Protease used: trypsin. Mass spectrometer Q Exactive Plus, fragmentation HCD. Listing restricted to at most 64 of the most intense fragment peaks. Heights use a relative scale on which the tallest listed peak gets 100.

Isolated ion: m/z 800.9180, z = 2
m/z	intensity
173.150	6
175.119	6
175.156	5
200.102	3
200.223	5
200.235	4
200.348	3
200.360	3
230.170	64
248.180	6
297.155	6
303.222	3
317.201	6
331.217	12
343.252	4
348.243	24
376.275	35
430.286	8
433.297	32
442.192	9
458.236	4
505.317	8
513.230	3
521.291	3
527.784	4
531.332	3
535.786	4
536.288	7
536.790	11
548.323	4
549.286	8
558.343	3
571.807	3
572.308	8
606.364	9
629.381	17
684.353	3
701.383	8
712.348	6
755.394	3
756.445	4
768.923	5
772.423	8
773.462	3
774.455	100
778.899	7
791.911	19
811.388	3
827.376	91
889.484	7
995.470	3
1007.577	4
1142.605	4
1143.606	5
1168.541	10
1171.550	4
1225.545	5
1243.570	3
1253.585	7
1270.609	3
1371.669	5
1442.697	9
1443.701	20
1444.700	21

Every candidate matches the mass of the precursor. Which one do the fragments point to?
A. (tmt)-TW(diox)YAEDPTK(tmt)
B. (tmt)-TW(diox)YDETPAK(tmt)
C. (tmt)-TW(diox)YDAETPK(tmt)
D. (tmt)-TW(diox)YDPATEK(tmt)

Selected: D, (tmt)-TW(diox)YDPATEK(tmt). Matched b and y ions per candidate: 7 for A, 9 for B, 9 for C and 12 for D.

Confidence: highly likely
Peak assignments:
ion	m/z
y5	774.455
b4	827.376
whole tag	230.170
y1	376.275
precursor-H2O^2+	791.911
b1	331.217
y3	606.364
b2	549.286
y2	505.317
y6	889.484
y8-NH3	1253.585
b3	712.348
b8	1225.545
y5-H2O	756.445
a3	684.353
y8	1270.609
b6	995.470
a1	303.222
a2	521.291